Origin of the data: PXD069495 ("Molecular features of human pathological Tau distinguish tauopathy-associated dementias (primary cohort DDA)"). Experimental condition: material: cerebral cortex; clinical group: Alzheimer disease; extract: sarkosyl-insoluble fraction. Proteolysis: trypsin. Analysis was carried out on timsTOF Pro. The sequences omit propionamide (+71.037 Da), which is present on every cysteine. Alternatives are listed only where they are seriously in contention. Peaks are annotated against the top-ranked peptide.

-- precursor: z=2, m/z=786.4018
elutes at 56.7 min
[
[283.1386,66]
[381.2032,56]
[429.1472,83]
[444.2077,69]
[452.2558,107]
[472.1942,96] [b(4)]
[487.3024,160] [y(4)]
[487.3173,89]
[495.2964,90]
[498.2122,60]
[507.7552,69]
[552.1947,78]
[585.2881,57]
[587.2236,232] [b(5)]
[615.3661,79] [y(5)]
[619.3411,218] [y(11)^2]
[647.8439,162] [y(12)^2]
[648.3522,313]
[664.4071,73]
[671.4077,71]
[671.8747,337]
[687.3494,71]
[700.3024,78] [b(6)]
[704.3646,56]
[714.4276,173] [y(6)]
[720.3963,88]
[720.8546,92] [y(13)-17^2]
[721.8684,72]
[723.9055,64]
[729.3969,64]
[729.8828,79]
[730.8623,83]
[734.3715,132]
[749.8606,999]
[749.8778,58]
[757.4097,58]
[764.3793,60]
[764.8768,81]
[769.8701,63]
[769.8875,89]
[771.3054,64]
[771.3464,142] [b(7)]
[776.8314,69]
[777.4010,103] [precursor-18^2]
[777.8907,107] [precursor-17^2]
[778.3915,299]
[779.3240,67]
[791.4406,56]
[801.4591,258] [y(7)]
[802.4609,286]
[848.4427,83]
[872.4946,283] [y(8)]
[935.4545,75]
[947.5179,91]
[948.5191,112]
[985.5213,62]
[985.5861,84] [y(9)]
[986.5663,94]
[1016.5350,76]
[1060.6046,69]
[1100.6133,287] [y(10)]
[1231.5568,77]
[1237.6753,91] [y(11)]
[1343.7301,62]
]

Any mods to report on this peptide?
The answer is no.

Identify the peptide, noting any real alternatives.
NYGHDLASVQALQR
Probability correct: 0.99

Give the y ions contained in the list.
y4, y5, y6, y7, y8, y9, y10, y11 and y12.

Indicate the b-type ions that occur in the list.
b4, b5, b6 and b7.